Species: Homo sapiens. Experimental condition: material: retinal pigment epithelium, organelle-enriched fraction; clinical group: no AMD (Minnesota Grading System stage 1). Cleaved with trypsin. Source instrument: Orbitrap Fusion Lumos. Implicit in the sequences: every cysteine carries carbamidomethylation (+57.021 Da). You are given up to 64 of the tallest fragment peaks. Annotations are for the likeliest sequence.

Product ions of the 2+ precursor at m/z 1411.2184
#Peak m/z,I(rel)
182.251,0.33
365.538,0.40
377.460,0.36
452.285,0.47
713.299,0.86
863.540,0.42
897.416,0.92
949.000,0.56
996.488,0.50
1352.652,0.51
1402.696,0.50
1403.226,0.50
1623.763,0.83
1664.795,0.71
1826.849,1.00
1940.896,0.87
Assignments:
713.299: y5
897.416: y7
996.488: y8
1352.652: y12
1826.849: y17
1940.896: y18
1664.795: y15-H2O
863.540: b9-H2O
1402.696: precursor-NH3^2
452.285: int PIVAA
Possible peptides:
  STKPIVAAINGSCLGGGLEVAISCQYR (prob. 60%)
Precursor neutral mass: 2820.422 Da